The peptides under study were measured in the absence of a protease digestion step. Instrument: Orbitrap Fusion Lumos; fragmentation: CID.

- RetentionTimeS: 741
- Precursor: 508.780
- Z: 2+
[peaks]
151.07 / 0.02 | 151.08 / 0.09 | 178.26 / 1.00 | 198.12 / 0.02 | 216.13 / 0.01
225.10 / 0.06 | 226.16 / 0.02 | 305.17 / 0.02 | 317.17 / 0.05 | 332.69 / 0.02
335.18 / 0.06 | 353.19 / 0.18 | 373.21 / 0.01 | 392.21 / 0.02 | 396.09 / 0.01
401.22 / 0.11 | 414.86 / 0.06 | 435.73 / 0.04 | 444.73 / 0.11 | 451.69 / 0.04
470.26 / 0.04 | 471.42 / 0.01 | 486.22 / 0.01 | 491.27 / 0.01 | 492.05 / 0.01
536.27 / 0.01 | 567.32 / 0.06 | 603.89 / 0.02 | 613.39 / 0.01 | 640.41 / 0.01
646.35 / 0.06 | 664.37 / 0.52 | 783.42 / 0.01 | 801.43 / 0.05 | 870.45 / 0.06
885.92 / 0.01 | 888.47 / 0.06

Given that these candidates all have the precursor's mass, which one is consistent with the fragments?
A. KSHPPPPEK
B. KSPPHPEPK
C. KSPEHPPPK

KSHPPPPEK, labeled A. The b and y ion matches total 13 for A, 9 for B and 7 for C.

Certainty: very high, 99%
Ion assignments:
ion	m/z
b2-18	198.12
b2	216.13
int(SH)	225.10
y6^2	332.69
b3-18	335.18
b3	353.19
y3	373.21
y7-18^2	392.21
y7^2	401.22
b8^2	435.73
y8^2	444.73
y4	470.26
y5	567.32
y6-18	646.35
y6	664.37
y7-18	783.42
y7	801.43
b8	870.45
y8	888.47